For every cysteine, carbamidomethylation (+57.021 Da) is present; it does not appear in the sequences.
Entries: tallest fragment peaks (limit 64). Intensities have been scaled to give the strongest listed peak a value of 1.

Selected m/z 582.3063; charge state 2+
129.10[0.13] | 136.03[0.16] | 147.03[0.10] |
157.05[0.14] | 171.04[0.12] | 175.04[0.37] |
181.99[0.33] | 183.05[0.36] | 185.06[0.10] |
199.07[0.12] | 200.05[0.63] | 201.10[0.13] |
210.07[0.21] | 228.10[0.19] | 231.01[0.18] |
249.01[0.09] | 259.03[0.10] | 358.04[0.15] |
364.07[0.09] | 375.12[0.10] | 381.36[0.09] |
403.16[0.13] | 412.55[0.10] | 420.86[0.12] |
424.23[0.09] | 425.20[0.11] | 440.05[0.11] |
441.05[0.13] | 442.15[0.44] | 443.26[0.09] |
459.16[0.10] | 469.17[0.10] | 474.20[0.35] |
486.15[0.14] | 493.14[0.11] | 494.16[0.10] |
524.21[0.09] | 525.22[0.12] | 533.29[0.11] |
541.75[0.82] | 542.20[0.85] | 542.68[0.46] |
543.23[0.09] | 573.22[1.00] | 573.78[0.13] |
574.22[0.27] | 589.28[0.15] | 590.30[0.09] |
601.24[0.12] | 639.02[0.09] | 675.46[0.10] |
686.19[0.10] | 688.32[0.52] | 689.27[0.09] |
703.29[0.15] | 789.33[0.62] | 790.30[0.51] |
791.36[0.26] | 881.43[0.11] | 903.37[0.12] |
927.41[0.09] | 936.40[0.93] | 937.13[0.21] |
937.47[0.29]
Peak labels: 175.04 y1 +R, 403.16 y3 +LD, 474.20 y4 +A, 688.32 y6 +DV, 789.33 y7 +T, 936.40 y8 +F, 228.10 b2 +QV, 375.12 b3 +F, 157.05 y1-H2O, 210.07 b2-H2O, 358.04 b3-NH3, 459.16 b4-NH3, 200.05 a2, 689.27 y6 iso1
Possible identities:
#1 QVFTDVALDR (99%)
PTMs: none
Molecular formula: C51H82N14O17
Monoisotopic mass: 1162.5982 Da
Precursor error: -0.2 ppm
Share of listed intensity explained: 31%
Bonds covered: 6 of 9
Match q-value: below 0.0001
Protein match: 16S rRNA (cytosine(967)-C(5))-methyltransferase (Tery_0744, Q118A0)
Location: 20-29
Order not fixed by the main ion series: Q1-V2, D5-V6, L8-D9

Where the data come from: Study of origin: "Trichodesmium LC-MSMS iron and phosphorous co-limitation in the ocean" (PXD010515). Taxon: Trichodesmium erythraeum IMS101. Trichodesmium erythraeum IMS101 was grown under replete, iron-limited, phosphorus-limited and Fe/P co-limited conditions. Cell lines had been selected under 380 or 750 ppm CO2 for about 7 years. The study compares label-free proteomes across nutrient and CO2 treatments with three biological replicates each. Sample conditions: strain: IMS101. enzyme=trypsin. Measurements were performed with Orbitrap Fusion as the instrument. Fragments were measured at unit resolution, so match them within 0.5 m/z.